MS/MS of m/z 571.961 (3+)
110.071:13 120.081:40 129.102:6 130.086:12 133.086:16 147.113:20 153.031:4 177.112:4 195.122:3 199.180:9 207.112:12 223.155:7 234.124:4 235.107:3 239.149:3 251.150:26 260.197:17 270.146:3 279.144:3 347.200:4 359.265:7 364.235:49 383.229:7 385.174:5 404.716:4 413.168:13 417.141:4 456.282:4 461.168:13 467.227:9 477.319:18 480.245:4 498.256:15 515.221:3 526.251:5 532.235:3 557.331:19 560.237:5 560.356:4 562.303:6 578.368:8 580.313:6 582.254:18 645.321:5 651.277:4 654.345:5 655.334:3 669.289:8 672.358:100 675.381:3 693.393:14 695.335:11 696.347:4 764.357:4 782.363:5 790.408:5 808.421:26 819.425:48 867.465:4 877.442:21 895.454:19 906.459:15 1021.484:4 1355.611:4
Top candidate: IIHLTDDSFDTD(-h2o)VLK
Match confidence: high
Matched intensity: 78%
Measured neutral mass: 1712.861 Da
Residues the ladder does not order: I1-H3
Ions assigned:
110.07,Imm-H
120.08,Imm-F
129.10,y(1)-18
130.09,y(1)-17
147.11,y(1)
199.18,a(2)
207.11,int. SF-28
223.16,int. IH-28
235.11,int. SF
251.15,int. IH
260.20,y(2)
347.20,b(6)(2+)
359.27,y(3)
364.24,b(3)
404.72,b(7)(2+)
413.17,int. DTD(-h2o)V
456.28,y(4)
461.17,int. FDTD(-h2o)
467.23,int. HLTD
477.32,b(4)
557.33,y(5)
560.36,b(5)-18
578.37,b(5)
654.35,y(6)-18
655.33,y(6)-17
672.36,y(6)
675.38,b(6)-18
693.39,b(6)
790.41,b(7)-18
808.42,b(7)
819.43,y(7)
877.44,b(8)-18
895.45,b(8)
906.46,y(8)
1021.48,y(9)
1355.61,b(12)

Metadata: Digestion of the proteins employed trypsin. Fragmentation: HCD; instrument: Orbitrap Fusion Lumos.